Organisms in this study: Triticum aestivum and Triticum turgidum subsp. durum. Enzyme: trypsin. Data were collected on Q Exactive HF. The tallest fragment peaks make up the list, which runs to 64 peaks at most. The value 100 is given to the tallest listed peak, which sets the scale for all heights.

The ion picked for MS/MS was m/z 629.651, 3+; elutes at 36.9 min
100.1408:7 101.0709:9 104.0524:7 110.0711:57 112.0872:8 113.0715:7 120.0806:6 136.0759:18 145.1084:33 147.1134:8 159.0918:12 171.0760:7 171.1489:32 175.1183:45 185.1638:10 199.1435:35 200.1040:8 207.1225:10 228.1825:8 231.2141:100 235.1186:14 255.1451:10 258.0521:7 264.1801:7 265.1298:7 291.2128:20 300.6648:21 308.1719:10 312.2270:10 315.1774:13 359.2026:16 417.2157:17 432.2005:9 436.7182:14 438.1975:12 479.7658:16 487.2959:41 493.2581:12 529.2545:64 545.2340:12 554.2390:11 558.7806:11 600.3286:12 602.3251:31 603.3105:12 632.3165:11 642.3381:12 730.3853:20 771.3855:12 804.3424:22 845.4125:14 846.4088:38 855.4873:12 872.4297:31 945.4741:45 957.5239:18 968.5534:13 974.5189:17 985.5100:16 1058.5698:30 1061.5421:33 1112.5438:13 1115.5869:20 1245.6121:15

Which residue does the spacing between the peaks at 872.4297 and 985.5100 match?
For a gap of 113.0803, the match is leucine or isoleucine (L/I), with residue mass 113.0841.

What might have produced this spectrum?
[+144.1021]-SRPDQSGLMELPGCPR 99%

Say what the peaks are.
Q immonium: 101.0709
M immonium: 104.0524
R-17 immonium: 112.0872
tag ion: 145.1084
y1: 175.1183
y2-17: 255.1451
y5^2+: 265.1298
b4^2+: 300.6648
y4: 432.2005
b7^2+: 436.7182
b8^2+: 493.2581
y5: 529.2545
b9^2+: 558.7806
b4: 600.3286
y6: 642.3381
y7: 771.3855
b7: 872.4297
a8: 957.5239
b8: 985.5100
b10: 1245.6121

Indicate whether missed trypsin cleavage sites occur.
No, none.

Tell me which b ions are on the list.
b4, b7, b8, b9 and b10.

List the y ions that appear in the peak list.
y1, y4, y5, y6 and y7.